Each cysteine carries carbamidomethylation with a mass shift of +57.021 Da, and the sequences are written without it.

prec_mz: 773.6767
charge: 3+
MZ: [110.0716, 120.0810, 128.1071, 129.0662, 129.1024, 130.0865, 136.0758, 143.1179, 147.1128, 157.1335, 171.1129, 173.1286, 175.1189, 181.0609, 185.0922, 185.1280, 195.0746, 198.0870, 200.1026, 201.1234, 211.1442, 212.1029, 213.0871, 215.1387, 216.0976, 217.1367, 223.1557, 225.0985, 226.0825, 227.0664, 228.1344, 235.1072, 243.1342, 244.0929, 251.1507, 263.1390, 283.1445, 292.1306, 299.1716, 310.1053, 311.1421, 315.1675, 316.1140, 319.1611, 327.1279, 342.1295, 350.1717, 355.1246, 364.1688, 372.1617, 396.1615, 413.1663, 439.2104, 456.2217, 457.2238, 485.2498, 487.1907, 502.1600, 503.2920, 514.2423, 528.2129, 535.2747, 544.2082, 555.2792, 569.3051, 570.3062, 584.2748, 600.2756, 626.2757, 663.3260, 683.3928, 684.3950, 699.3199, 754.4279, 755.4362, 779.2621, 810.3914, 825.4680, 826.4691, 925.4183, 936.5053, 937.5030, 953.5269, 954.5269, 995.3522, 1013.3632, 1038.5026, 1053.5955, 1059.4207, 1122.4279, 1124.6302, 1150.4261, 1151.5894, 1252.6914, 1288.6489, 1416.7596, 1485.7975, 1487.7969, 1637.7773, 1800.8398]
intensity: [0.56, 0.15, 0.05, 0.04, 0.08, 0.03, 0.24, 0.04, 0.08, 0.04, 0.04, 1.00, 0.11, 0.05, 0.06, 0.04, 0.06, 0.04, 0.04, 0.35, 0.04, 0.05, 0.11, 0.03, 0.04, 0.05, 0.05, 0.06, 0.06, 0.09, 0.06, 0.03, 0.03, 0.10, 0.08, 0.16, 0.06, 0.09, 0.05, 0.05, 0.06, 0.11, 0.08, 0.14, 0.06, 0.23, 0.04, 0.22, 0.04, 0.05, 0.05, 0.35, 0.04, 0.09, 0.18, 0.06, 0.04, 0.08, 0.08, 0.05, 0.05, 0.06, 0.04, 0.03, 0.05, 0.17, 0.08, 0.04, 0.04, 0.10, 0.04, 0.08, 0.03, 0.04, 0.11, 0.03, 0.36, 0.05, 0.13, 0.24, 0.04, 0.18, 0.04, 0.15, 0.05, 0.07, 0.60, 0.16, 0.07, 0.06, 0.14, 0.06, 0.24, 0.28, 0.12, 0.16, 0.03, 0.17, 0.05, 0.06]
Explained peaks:
y1 175.1189
y4 503.2920
y5 663.3260
y6 810.3914
y7 925.4183
y8 1038.5026
y9 1151.5894
y10 1288.6489
y13 1637.7773
y14 1800.8398
b2 244.0929
b2-H2O 226.0825
b2-NH3 227.0664
b3-NH3 355.1246
b4-NH3 502.1600
b6-H2O 779.2621
b8-H2O 1013.3632
b9-H2O 1150.4261
a2 216.0976
int(FSHI) 485.2498
int(DFSH) 487.1907
imm(H) 110.0716
imm(F) 120.0810
imm(Y) 136.0758
Hits:
1) QDQM(ox)YDFSHILDFCSQLR (0.99)
Modifications: oxidation on M4 | Calculated monoisotopic mass: 2318.0096 Da | Mass error: -0.6 ppm | Matched intensity: 34% | Backbone bonds with an ion: 11 of 17 | Observed mass: 2318.008 Da | Residues whose order the peaks leave open: Q1-D2, Q3-M4, D6-S8, S15-L17

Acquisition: Organisms in this study: Spodoptera frugiperda and Trichoplusia ni. Sample conditions: strain: Sf21; material: cells; extract: tryptic peptides, high pH reversed-phase prefractionated; method: MaxQuant Andromeda peak list, HCD FTMS. Digestion of the proteins employed trypsin. Processing: isotope clusters collapsed and converted to charge 1; other peaks left as measured.